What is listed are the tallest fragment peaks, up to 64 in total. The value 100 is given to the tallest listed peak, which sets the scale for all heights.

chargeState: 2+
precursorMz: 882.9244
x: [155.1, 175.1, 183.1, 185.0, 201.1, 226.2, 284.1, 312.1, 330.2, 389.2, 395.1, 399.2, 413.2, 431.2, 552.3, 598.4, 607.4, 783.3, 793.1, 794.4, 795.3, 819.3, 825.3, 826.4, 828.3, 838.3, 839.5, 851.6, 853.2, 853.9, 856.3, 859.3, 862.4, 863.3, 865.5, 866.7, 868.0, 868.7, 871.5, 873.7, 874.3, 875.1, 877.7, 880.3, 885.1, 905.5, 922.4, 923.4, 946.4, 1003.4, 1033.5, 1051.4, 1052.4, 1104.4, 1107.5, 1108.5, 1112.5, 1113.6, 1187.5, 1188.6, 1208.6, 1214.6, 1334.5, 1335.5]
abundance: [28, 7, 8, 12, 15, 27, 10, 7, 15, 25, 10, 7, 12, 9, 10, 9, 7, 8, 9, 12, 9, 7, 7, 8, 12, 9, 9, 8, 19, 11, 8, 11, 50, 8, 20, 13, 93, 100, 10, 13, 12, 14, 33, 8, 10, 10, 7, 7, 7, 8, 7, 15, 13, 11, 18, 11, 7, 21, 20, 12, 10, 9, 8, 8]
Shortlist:
1. EAETFK[Label:13C(6)15N(2)]EQGNAYYAK[Label:13C(6)15N(2)] | 99%
Calculated monoisotopic mass: 1763.8337 Da | Mass error: +0.3 ppm | Share of listed intensity explained: 29% | Protein: DnaJ homolog subfamily C member 7 (DNAJC7, Q99615) | Protein positions: 27-41 | Species: Homo sapiens | Neutral mass: 1763.834 Da | Order not fixed by the main ion series: E1-A2, G9-A11
Labelled peaks:
  155.1 y1
  226.2 y2
  389.2 y3
  1187.5 y10
  330.2 b3
  1051.4 y9
  201.1 b2
  1188.6 y10 13C
  413.2 b4-H2O
  794.4 y7
  552.3 y4
  905.5 y8-NH3
  431.2 b4
  1334.5 y11
  183.1 b2-H2O
  1335.5 y11 13C
  826.4 b7-NH3
  1033.5 y9-H2O
  922.4 y8
  312.1 b3-H2O
  607.4 b11²⁺
  825.3 b7-H2O

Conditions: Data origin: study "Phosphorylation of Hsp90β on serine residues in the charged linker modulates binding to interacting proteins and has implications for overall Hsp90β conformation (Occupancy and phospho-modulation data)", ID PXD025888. The origin of the sample is Homo sapiens. For these measurements the instrument was Orbitrap Fusion. Low-resolution MS/MS; allow 0.5 m/z on fragment masses.